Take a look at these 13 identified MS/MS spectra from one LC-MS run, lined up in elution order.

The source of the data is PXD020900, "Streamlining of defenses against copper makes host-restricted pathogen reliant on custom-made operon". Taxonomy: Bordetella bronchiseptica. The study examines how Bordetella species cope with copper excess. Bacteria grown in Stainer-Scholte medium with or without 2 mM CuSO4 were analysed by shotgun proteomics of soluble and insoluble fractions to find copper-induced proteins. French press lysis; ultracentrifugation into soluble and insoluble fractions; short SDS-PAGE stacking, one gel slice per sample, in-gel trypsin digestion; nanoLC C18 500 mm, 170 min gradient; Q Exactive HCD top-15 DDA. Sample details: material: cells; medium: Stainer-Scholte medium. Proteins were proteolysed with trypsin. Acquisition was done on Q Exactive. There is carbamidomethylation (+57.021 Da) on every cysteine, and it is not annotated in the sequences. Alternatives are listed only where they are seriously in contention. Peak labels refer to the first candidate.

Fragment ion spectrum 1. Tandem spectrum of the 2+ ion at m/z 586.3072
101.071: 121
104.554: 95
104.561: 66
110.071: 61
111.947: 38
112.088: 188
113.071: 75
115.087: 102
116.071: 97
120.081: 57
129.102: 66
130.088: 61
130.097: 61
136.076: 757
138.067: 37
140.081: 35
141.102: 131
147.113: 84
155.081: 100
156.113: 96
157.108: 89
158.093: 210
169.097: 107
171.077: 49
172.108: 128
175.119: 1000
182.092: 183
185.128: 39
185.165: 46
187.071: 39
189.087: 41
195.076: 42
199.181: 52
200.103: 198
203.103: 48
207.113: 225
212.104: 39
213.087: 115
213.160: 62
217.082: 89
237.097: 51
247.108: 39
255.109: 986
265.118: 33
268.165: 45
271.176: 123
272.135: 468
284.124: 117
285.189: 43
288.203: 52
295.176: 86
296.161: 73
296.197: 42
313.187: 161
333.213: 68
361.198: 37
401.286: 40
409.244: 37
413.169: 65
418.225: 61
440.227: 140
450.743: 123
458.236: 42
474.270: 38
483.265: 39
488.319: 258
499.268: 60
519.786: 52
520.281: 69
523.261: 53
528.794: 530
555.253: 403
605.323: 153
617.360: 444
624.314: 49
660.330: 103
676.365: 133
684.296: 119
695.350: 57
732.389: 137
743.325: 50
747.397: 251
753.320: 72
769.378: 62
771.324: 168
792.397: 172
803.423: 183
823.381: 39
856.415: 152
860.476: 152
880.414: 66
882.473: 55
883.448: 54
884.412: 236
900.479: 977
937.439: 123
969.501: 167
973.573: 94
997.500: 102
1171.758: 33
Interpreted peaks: y1+ at 175.119 | y2+ at 288.203 | y3+ at 401.286 | y4+ at 488.319 | y5+ at 617.360 | y6+ at 732.389 | y7+ at 803.423 | y8+ at 900.479 | y8++ at 450.743 | y9++ at 528.794 | b2+ at 272.135 | b4+ at 440.227 | b5+ at 555.253 | b6+ at 684.296 | b7+ at 771.324 | b8+ at 884.412 | b9+ at 997.500 | y1-H2O+ at 157.108 | y1-NH3+ at 158.093 | y2-NH3+ at 271.176 | y8-H2O+ at 882.473 | y8-NH3+ at 883.448 | y9-H2O++ at 519.786 | y9-NH3++ at 520.281 | b2-NH3+ at 255.109 | b7-H2O+ at 753.320 | a8+ at 856.415 | a9+ at 969.501 | int(PA-CO) at 141.102 | int(PA) at 169.097 | int(AD) at 187.071 | int(ES-CO) at 189.087 | int(ES) at 217.082 | int(PAD) at 284.124 | int(PADE) at 413.169 | imm(R-NH3) at 112.088
Best candidate: DRPADESLLR (99%)
Calculated monoisotopic mass: 1170.5993 Da; Backbone bonds with an ion: 9 of 9; Protein: Glutamine--tRNA ligase (glnS, Q7WGA6); Observed mass: 1170.600 Da

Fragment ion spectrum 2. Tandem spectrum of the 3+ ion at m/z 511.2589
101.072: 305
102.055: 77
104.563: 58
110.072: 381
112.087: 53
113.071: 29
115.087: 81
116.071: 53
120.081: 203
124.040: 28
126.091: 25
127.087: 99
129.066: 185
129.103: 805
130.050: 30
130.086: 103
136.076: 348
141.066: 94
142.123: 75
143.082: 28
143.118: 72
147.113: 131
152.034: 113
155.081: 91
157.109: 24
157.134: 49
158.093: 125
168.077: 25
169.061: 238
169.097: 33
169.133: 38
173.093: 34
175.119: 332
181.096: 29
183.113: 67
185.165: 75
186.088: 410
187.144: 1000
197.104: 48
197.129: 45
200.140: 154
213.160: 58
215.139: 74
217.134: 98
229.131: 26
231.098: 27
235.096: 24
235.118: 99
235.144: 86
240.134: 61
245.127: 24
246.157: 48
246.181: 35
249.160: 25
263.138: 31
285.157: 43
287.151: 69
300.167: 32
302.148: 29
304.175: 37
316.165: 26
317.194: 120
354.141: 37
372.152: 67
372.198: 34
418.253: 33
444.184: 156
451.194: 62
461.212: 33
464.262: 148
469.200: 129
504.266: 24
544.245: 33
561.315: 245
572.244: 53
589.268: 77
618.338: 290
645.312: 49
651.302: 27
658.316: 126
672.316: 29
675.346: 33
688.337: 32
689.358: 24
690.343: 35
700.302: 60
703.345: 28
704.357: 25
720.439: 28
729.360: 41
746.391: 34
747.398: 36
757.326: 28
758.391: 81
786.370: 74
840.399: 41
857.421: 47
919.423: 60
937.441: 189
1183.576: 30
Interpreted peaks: y1+ at 175.119 | y2+ at 246.157 | y3+ at 317.194 | y4+ at 464.262 | y5+ at 561.315 | y6+ at 618.338 | y7+ at 746.391 | b2+ at 215.139 | b6+ at 658.316 | b7+ at 786.370 | y1-H2O+ at 157.109 | y1-NH3+ at 158.093 | y2-NH3+ at 229.131 | y3-NH3+ at 300.167 | y8-NH3+ at 857.421 | y10-NH3++ at 544.245 | b2-H2O+ at 197.129 | a2+ at 187.144 | int(GPF) at 302.148 | int(PFA) at 316.165 | int(DQQ) at 372.152 | int(GRDD) at 444.184 | imm(Q) at 101.072 | imm(R-NH3) at 112.087 | imm(F) at 120.081
Best candidate: TIGRDDQQGPFAAR (99%)
Calculated monoisotopic mass: 1530.7539 Da; Backbone bonds with an ion: 9 of 13; Protein: Leucine-specific-binding protein LivK (L490_2724, A0ABR4RJF3); Observed mass: 1530.755 Da

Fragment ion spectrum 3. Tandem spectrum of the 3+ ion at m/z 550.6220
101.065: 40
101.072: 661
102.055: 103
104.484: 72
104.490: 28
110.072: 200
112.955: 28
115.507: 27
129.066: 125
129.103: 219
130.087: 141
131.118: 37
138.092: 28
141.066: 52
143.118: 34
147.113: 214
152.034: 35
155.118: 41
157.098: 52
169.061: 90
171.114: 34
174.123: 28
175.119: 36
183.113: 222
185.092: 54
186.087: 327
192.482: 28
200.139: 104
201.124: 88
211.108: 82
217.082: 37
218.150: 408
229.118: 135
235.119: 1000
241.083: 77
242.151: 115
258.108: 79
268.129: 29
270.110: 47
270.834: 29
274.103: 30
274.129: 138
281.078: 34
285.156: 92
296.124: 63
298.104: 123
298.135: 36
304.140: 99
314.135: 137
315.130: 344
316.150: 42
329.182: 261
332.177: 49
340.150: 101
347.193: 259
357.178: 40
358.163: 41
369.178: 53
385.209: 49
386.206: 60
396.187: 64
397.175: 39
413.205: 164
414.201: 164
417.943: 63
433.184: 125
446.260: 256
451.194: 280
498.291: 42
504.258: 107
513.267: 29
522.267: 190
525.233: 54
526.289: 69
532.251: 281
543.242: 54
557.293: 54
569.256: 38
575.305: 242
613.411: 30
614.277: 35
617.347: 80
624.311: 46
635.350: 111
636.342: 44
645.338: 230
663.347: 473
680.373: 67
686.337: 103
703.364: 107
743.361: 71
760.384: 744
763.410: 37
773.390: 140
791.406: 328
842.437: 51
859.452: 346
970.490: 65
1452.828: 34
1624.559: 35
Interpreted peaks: y1+ at 147.113 | y2+ at 218.150 | y3+ at 347.193 | y4+ at 446.260 | y5+ at 575.305 | y6+ at 703.364 | y7+ at 760.384 | y8+ at 859.452 | b2+ at 235.119 | b4+ at 451.194 | b6+ at 663.347 | b6++ at 332.177 | b7+ at 791.406 | y1-H2O+ at 129.103 | y1-NH3+ at 130.087 | y2-H2O+ at 200.139 | y2-NH3+ at 201.124 | y2-NH3++ at 101.065 | y3-H2O+ at 329.182 | y5-H2O+ at 557.293 | y6-NH3+ at 686.337 | y7-NH3+ at 743.361 | y9-NH3+ at 970.490 | b3-H2O+ at 304.140 | b4-H2O+ at 433.184 | b5-H2O+ at 532.251 | b6-H2O+ at 645.338 | b7-H2O+ at 773.390 | a6+ at 635.350 | a7+ at 763.410 | int(VG) at 157.098 | int(PS) at 185.092 | int(GQ) at 186.087 | int(EV-H2O) at 211.108 | int(SE) at 217.082 | int(EV) at 229.118 | int(LQ) at 242.151 | int(QE) at 258.108 | int(QVG) at 285.156 | int(PSE-H2O) at 296.124 | int(PSE) at 314.135 | int(GQE) at 315.130 | int(SEV) at 316.150 | int(EVE-H2O) at 340.150 | int(QEV) at 357.178 | int(EVE) at 358.163 | int(PSEV) at 413.205 | int(VGQE) at 414.201 | int(PSEVL) at 526.289 | imm(Q) at 101.072 | imm(E) at 102.055 | imm(H) at 110.072
Best candidate: HPSEVLQVGQEVEAK (99%)
Calculated monoisotopic mass: 1648.8420 Da; Backbone bonds with an ion: 11 of 14; Protein: 30S ribosomal protein S1 (rpsA, A0ABR4RBB5); Observed mass: 1648.844 Da

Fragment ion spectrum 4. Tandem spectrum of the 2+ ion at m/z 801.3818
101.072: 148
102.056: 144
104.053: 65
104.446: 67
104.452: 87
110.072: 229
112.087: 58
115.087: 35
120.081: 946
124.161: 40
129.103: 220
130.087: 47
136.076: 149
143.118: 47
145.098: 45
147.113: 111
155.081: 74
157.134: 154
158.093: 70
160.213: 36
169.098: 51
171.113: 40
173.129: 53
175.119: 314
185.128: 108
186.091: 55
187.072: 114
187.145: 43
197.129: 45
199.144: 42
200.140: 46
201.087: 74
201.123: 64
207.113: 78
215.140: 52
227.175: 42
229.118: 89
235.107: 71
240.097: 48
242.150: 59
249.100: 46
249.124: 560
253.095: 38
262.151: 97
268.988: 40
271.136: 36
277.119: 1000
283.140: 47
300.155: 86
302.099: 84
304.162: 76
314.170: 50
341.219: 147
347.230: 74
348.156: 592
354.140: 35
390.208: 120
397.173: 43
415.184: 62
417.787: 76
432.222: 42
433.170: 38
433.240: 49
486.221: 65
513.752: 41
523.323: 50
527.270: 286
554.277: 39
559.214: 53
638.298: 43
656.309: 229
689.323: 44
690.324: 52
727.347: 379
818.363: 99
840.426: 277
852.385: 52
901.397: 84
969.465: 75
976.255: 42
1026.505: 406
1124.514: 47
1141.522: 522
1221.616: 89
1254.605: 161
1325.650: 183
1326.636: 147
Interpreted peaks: y1+ at 175.119 | y2+ at 262.151 | y3+ at 390.208 | y4+ at 527.270 | y5+ at 656.309 | y6+ at 727.347 | y7+ at 840.426 | y8+ at 969.465 | y9+ at 1026.505 | y9++ at 513.752 | y10+ at 1141.522 | y11+ at 1254.605 | y12+ at 1325.650 | b2+ at 277.119 | b3+ at 348.156 | y1-NH3+ at 158.093 | y5-H2O+ at 638.298 | y10-NH3+ at 1124.514 | a2+ at 249.124 | int(AL-CO) at 157.134 | int(AL) at 185.128 | int(GE) at 187.072 | int(EA) at 201.087 | int(LD-CO) at 201.123 | int(LD) at 229.118 | int(ALD) at 300.155 | int(DGE) at 302.099 | int(EAL) at 314.170 | int(LDGE) at 415.184 | imm(Q) at 101.072 | imm(E) at 102.056 | imm(H) at 110.072 | imm(R-NH3) at 112.087 | imm(F) at 120.081
Best candidate: FEALDGELAEHQSR (99%)
Calculated monoisotopic mass: 1600.7481 Da; Backbone bonds with an ion: 12 of 13; Protein: Chromosome partition protein Smc (smc, A0ABR4RM07); Observed mass: 1600.749 Da

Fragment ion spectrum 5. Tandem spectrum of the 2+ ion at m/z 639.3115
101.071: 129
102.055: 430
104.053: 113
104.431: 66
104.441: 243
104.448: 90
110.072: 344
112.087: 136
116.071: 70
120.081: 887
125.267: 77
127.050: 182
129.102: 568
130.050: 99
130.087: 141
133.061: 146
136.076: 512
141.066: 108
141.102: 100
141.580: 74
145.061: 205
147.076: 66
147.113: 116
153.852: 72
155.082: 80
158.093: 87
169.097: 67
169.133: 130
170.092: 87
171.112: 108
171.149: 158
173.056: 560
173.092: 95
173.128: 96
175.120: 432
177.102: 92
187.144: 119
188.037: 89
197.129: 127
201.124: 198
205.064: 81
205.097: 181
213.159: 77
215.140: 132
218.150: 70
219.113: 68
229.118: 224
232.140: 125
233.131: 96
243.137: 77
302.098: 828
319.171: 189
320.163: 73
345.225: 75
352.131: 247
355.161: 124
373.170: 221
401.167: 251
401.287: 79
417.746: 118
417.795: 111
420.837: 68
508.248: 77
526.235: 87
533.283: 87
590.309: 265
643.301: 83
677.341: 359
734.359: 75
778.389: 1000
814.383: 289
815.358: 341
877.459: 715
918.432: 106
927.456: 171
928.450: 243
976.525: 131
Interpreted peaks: y1+ at 175.120 | y2+ at 232.140 | y3+ at 345.225 | y5+ at 533.283 | y6+ at 590.309 | y7+ at 677.341 | y8+ at 778.389 | y9+ at 877.459 | y10+ at 976.525 | b2+ at 173.056 | b3+ at 302.098 | b4+ at 401.167 | y1-NH3+ at 158.093 | a2+ at 145.061 | a4+ at 373.170 | imm(E) at 102.055 | imm(M) at 104.053 | imm(R-NH3) at 112.087
Best candidate: GDEVVTSGGMLGR (99%)
Calculated monoisotopic mass: 1276.6082 Da; Backbone bonds with an ion: 10 of 12; Protein: Sec translocon accessory complex subunit YajC (BB1361, A0A0H3LJF5); Observed mass: 1276.608 Da

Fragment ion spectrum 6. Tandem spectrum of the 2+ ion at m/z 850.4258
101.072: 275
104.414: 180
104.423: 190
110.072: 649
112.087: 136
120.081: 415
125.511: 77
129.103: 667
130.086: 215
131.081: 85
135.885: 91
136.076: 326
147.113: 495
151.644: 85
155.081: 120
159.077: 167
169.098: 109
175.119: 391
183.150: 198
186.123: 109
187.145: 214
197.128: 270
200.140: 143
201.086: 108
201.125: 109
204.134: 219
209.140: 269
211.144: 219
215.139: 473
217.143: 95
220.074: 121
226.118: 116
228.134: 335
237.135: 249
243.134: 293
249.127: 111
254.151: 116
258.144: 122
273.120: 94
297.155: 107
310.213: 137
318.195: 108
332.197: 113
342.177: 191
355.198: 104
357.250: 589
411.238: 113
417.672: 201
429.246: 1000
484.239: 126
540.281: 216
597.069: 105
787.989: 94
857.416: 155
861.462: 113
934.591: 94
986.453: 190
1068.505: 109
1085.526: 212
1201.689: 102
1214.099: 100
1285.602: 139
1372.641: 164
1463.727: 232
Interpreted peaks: y1+ at 147.113 | y2+ at 204.134 | y4+ at 332.197 | y5+ at 429.246 | y9+ at 857.416 | y10+ at 986.453 | y11+ at 1085.526 | y13+ at 1285.602 | y14+ at 1372.641 | b2+ at 215.139 | y1-H2O+ at 129.103 | y1-NH3+ at 130.086 | y2-H2O+ at 186.123 | y3-NH3+ at 258.144 | y6-NH3+ at 540.281 | y11-NH3+ at 1068.505 | b2-H2O+ at 197.128 | b3-H2O+ at 310.213 | a2+ at 187.145 | int(PGA) at 226.118 | imm(Q) at 101.072
Best candidate: ITLSAEVEANDQPGAGK (99%)
Calculated monoisotopic mass: 1698.8424 Da; Backbone bonds with an ion: 10 of 16; Protein: PF04402 family protein (L490_4037, A0ABR4RIP7); Observed mass: 1698.837 Da

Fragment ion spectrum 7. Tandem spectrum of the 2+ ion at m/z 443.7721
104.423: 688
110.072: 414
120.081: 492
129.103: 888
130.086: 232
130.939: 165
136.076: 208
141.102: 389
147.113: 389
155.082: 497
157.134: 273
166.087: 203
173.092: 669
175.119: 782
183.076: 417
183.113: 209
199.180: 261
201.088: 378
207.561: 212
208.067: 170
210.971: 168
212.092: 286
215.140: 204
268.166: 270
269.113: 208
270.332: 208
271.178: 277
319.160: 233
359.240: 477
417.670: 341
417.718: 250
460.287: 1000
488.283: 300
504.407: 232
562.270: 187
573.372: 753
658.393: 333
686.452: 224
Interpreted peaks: y1+ at 175.119 | y3+ at 359.240 | y4+ at 460.287 | y5+ at 573.372 | y6+ at 686.452 | b2+ at 201.088 | y2-NH3+ at 271.178 | b2-H2O+ at 183.076 | a2+ at 173.092
Best candidate: EAILTALR (99%)
Calculated monoisotopic mass: 885.5284 Da; Backbone bonds with an ion: 5 of 7; Protein: Ribonuclease R (rnr, A0A0H3LL03); Observed mass: 885.530 Da

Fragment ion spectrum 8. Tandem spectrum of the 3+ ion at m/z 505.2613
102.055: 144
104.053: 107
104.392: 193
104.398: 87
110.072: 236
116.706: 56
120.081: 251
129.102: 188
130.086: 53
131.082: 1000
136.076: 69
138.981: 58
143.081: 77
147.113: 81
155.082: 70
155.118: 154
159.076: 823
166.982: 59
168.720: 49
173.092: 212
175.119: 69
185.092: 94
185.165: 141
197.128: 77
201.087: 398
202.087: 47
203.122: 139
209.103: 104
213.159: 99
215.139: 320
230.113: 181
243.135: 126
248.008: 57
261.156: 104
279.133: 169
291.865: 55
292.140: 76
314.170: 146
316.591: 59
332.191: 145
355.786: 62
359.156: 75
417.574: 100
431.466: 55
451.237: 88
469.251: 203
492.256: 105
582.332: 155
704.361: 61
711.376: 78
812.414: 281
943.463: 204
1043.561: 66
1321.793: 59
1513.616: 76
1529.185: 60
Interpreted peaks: y1+ at 147.113 | y3+ at 261.156 | y3++ at 131.082 | y4+ at 332.191 | y5+ at 469.251 | y6+ at 582.332 | y7+ at 711.376 | y8+ at 812.414 | y9+ at 943.463 | b2+ at 159.076 | b3+ at 230.113 | b4+ at 359.156 | y1-H2O+ at 129.102 | y1-NH3+ at 130.086 | int(AA) at 143.081 | int(AE-CO) at 173.092 | int(IV-CO) at 185.165 | int(AE) at 201.087 | int(HA) at 209.103 | int(IV) at 213.159 | int(EI-CO) at 215.139 | int(EI) at 243.135 | int(AEI) at 314.170 | imm(E) at 102.055 | imm(M) at 104.053 | imm(H) at 110.072
Best candidate: SAAEIVMTELHAGGK (99%)
Calculated monoisotopic mass: 1512.7606 Da; Backbone bonds with an ion: 11 of 14; Protein: DNA gyrase subunit B (gyrB, A0ABR4RHH0); Observed mass: 1512.762 Da

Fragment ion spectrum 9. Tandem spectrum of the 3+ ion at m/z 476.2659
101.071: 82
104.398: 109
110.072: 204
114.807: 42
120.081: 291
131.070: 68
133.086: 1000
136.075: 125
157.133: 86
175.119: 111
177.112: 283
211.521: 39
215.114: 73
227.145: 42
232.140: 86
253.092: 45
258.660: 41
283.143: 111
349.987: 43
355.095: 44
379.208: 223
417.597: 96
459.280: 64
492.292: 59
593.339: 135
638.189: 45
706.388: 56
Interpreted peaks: y1+ at 175.119 | y2+ at 232.140 | y3+ at 379.208 | y4+ at 492.292 | y5+ at 593.339 | b7+ at 706.388 | y2-NH3+ at 215.114 | a2+ at 157.133 | imm(Q) at 101.071 | imm(H) at 110.072 | imm(F) at 120.081
Best candidate: LALHDGVQTLFGR (99%)
Calculated monoisotopic mass: 1425.7728 Da; Backbone bonds with an ion: 6 of 12; Protein: Haloacid dehalogenase-like hydrolase (L490_2860, A0ABR4RBZ5); Observed mass: 1425.776 Da

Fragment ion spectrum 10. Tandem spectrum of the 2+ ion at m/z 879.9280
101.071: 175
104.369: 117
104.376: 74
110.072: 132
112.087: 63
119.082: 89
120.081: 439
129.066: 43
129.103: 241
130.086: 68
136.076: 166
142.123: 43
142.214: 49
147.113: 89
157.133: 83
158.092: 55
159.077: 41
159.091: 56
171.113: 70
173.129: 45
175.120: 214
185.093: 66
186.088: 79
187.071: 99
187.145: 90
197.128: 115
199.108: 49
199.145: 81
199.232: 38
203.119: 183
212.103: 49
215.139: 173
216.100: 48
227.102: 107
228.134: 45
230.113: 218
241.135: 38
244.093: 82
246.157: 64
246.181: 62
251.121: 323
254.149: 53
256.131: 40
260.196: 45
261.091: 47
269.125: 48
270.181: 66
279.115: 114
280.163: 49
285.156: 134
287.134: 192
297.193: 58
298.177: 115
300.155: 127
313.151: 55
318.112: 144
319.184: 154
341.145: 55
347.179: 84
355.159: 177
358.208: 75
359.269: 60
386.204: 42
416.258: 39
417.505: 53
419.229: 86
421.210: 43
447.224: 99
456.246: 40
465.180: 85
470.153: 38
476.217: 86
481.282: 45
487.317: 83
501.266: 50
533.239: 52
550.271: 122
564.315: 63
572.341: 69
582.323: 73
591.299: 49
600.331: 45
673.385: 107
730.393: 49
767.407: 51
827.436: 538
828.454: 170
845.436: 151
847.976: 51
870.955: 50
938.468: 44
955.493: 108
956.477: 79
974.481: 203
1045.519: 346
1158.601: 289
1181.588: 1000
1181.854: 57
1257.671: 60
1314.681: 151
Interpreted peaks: y1+ at 175.120 | y2+ at 246.157 | y4+ at 416.258 | y9+ at 827.436 | y10+ at 955.493 | y12+ at 1181.588 | y12++ at 591.299 | b2+ at 279.115 | b4+ at 465.180 | y1-NH3+ at 158.092 | y10-NH3+ at 938.468 | a2+ at 251.121 | int(PGG) at 212.103 | int(GGE) at 244.093 | int(EGL) at 300.155 | int(MEG) at 318.112 | int(PGGE) at 341.145 | int(PEQ) at 355.159 | imm(Q) at 101.071 | imm(R-NH3) at 112.087 | imm(F) at 120.081
Best candidate: FMEGLPEQPGGEAGLAR (99%)
Calculated monoisotopic mass: 1757.8407 Da; Backbone bonds with an ion: 8 of 16; Protein: Large ribosomal RNA subunit accumulation protein YceD (BB3761, A0A0H3LZ09); Observed mass: 1757.841 Da
Probably co-isolated: LTTQGVLAEGDADQLVK/2 at m/z 879.47, with y1+ at 147.113 | b2+ at 215.139 | y2+ at 246.181 | b5+ at 501.266 | b6+ at 600.331 | y6+ at 673.385 | y8+ at 845.436 | y9+ at 974.481 | y10+ at 1045.519 | y11+ at 1158.601 | y12+ at 1257.671 | y13+ at 1314.681

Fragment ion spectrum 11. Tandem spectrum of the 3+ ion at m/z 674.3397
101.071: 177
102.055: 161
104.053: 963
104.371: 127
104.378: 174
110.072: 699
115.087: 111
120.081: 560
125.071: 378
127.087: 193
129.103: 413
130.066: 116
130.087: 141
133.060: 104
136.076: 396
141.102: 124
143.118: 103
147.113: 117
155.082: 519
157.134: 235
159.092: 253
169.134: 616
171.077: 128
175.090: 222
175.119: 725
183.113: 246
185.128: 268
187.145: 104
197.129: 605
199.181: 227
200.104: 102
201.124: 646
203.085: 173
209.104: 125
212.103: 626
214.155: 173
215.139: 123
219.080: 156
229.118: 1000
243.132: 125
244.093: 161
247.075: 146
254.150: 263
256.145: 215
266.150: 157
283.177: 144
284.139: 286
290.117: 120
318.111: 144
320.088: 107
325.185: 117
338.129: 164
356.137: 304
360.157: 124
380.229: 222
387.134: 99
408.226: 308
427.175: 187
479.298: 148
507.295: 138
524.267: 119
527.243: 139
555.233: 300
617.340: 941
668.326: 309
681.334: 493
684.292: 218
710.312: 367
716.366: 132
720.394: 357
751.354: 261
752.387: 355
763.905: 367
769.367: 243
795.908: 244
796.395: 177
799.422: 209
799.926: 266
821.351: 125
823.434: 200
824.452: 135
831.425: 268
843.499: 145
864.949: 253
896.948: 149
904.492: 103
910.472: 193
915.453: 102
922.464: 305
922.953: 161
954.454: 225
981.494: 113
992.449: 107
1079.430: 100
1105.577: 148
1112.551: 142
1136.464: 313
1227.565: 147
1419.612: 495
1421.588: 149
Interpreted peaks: y1+ at 175.119 | y5+ at 681.334 | y12++ at 752.387 | y13++ at 795.908 | y14++ at 831.425 | y15++ at 896.948 | y16++ at 954.454 | b2+ at 229.118 | b3+ at 360.157 | y5-CH4SO+ at 617.340 | y8-H2O++ at 524.267 | y12-CH4SO++ at 720.394 | y13-CH4SO++ at 763.905 | y14-CH4SO++ at 799.422 | y15-CH4SO++ at 864.949 | y16-CH4SO++ at 922.464 | a2+ at 201.124 | prec-H2O+++ at 668.326 | int(MAS) at 290.117 | int(DMA) at 318.111 | int(PNI) at 325.185 | imm(M) at 104.053 | imm(Y) at 136.076 | y14-CH4SO++ M+1 at 799.926
Best candidate: IDMASPNINLRDPVM[+15.9949]YR (90%)
Calculated monoisotopic mass: 2019.9870 Da; Backbone bonds with an ion: 7 of 16; Protein: Glutamine--tRNA ligase (glnS, Q7WGA6); Observed mass: 2019.997 Da

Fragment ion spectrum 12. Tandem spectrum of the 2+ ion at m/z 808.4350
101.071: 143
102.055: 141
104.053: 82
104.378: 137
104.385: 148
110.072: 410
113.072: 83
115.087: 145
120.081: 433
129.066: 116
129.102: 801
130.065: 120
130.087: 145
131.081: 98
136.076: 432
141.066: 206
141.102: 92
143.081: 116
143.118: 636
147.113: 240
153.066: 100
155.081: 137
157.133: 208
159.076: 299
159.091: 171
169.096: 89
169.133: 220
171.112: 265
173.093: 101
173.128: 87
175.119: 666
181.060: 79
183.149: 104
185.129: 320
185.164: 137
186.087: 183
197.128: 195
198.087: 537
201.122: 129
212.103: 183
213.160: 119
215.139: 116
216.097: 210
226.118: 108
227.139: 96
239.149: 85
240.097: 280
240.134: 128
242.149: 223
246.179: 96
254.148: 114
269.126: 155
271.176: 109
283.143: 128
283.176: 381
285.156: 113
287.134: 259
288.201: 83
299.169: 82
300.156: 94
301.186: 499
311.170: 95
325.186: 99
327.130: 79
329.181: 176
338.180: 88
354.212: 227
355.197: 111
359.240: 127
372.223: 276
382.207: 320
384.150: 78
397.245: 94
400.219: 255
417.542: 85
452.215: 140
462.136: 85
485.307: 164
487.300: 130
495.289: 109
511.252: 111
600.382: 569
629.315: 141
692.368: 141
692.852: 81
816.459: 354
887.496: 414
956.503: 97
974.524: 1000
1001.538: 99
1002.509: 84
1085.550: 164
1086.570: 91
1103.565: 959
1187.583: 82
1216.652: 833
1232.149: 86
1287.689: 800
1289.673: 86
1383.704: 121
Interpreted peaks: y1+ at 175.119 | y2+ at 288.201 | y3+ at 359.240 | y4+ at 487.300 | y5+ at 600.382 | y7+ at 816.459 | y8+ at 887.496 | y9+ at 974.524 | y10+ at 1103.565 | y11+ at 1216.652 | y12+ at 1287.689 | b2+ at 159.076 | b3+ at 216.097 | b4+ at 329.181 | b5+ at 400.219 | y2-NH3+ at 271.176 | y10-H2O+ at 1085.550 | b2-H2O+ at 141.066 | b3-H2O+ at 198.087 | b4-H2O+ at 311.170 | b5-H2O+ at 382.207 | b6-H2O+ at 495.289 | a2+ at 131.081 | a4+ at 301.186 | a5+ at 372.223 | int(GI-CO) at 143.118 | int(AT-H2O) at 155.081 | int(IA-CO) at 157.133 | int(GI) at 171.112 | int(AT) at 173.093 | int(IA) at 185.129 | int(LQ) at 242.149 | imm(Q) at 101.071 | imm(E) at 102.055
Best candidate: GTGIALESATDLQAIR (99%)
Calculated monoisotopic mass: 1614.8577 Da; Backbone bonds with an ion: 13 of 15; Protein: Membrane protein (BB1131, A0A0H3LIU4); Observed mass: 1614.855 Da

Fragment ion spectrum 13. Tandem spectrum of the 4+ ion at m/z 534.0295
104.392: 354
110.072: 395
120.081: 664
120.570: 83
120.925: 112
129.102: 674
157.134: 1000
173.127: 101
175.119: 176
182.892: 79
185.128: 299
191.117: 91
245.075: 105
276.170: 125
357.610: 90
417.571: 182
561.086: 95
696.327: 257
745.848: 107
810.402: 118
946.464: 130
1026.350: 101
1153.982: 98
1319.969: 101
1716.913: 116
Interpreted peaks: y1+ at 175.119 | y2+ at 276.170 | y5+ at 696.327 | y7+ at 946.464 | b2+ at 185.128 | a2+ at 157.134 | int(ED) at 245.075 | imm(H) at 110.072 | imm(F) at 120.081
Best candidate: AILAFKEDALDHLEQYTR (90%)
Calculated monoisotopic mass: 2132.0902 Da; Backbone bonds with an ion: 5 of 17; Protein: Transcriptional regulator, IclR family, C-terminal domain protein (L490_0475, A0ABR4RAG7); Observed mass: 2132.089 Da